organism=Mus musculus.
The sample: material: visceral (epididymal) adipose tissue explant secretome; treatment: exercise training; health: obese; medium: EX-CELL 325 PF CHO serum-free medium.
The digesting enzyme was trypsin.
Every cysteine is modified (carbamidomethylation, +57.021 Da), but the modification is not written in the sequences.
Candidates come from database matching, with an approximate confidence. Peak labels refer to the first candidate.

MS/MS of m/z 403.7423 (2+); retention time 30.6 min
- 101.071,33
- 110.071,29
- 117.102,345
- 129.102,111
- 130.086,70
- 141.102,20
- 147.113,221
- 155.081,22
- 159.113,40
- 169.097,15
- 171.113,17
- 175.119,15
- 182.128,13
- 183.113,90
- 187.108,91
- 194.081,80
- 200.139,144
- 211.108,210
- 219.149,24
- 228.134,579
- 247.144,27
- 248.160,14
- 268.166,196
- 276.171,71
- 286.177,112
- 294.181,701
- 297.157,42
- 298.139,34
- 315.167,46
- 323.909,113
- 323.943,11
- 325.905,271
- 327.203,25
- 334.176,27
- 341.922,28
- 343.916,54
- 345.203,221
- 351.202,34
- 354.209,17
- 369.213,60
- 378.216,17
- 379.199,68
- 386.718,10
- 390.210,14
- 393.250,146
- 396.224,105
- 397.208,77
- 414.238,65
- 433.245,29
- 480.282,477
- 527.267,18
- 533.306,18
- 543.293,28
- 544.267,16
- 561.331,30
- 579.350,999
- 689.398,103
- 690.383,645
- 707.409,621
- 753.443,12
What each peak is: 101.071 = imm(Q), 129.102 = y1-H2O, 130.086 = y1-NH3, 147.113 = y1, 159.113 = int VS-CO, 169.097 = int VS-H2O, 187.108 = int VS, 200.139 = a2, 211.108 = b2-NH3, 219.149 = int VF-CO, 228.134 = b2, 247.144 = int VF, 268.166 = int VSV-H2O, 276.171 = y2-H2O, 286.177 = int VSV, 294.181 = y2, 297.157 = int QVS-H2O, 315.167 = int QVS, 327.203 = b3, 334.176 = int SVF, 345.203 = y6-H2O^2, 354.209 = y6^2, 393.250 = y3, 396.224 = b4-H2O, 397.208 = b4-NH3, 414.238 = b4, 433.245 = int VSVF, 480.282 = y4, 579.350 = y5, 689.398 = y6-H2O, 690.383 = y6-NH3, 707.409 = y6
Proposed peptide: VQVSVFK (prob. 0.99)
Calculated monoisotopic mass: 805.4698 Da; Mass error: +0.3 ppm; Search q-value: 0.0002; Protein match: Argininosuccinate synthase (Ass1, P16460)